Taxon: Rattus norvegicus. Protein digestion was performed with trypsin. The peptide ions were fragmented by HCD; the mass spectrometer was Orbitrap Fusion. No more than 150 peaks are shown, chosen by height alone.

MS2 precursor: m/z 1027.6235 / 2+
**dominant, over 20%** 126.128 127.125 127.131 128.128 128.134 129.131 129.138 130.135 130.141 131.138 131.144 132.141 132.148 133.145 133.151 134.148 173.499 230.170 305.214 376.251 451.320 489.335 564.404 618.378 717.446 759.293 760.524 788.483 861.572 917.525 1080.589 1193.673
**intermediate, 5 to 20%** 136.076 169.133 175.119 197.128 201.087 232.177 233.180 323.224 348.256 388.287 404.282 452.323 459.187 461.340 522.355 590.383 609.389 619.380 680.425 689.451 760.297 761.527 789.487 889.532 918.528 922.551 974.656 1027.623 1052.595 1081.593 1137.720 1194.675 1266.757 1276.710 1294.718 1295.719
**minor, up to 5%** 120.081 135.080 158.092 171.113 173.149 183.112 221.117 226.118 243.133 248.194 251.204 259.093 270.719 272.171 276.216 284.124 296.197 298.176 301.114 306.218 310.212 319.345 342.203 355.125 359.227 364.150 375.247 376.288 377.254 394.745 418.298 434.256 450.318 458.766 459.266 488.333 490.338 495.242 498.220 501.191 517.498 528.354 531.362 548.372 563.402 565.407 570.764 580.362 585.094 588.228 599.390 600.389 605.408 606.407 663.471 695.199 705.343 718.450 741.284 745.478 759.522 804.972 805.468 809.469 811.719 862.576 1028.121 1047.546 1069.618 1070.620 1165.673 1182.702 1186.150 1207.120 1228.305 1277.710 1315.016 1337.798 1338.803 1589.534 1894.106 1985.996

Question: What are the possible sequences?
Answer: [TMTpro]-ALEVAEYLTPVLK[TMTpro] (0.99)

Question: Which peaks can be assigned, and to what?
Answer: 451.320 -> y1; 564.404 -> y2; 663.471 -> y3; 760.524 -> y4; 861.572 -> y5; 974.656 -> y6; 1137.720 -> y7; 1266.757 -> y8; 1337.798 -> y9; 376.251 -> b1; 489.335 -> b2; 618.378 -> b3; 717.446 -> b4; 788.483 -> b5; 917.525 -> b6; 1080.589 -> b7; 1193.673 -> b8; 1294.718 -> b9; 1276.710 -> b9-H2O; 348.256 -> a1; 461.340 -> a2; 590.383 -> a3; 689.451 -> a4; 889.532 -> a6; 1052.595 -> a7; 1165.673 -> a8; 1027.623 -> p++; 169.133 -> int(PV-CO); 171.113 -> int(VA); 197.128 -> int(PV); 201.087 -> int(AE); 243.133 -> int(LE); 298.176 -> int(TPV); 310.212 -> int(PVL); 342.203 -> int(LEV); 364.150 -> int(AEY); 136.076 -> imm. Y; 305.214 -> tag ion; 126.128 -> reporter; 127.125 -> reporter; 127.131 -> reporter; 128.128 -> reporter; 128.134 -> reporter; 129.131 -> reporter; 129.138 -> reporter; 130.135 -> reporter; 130.141 -> reporter; 131.138 -> reporter; 131.144 -> reporter; 132.141 -> reporter; 132.148 -> reporter; 133.145 -> reporter; 133.151 -> reporter; 134.148 -> reporter; 306.218 -> tag ion M+1; 377.254 -> b1 M+1; 452.323 -> y1 M+1; 490.338 -> b2 M+1; 565.407 -> y2 M+1; 619.380 -> b3 M+1; 718.450 -> b4 M+1; 761.527 -> y4 M+1; 789.487 -> b5 M+1; 862.576 -> y5 M+1; 918.528 -> b6 M+1; 1028.121 -> p++ M+1; 1081.593 -> b7 M+1; 1194.675 -> b8 M+1; 1277.710 -> b9-H2O M+1; 1295.719 -> b9 M+1; 1338.803 -> y9 M+1

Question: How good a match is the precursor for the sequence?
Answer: +0.2 ppm, based on a calculated m/z of 1027.6233.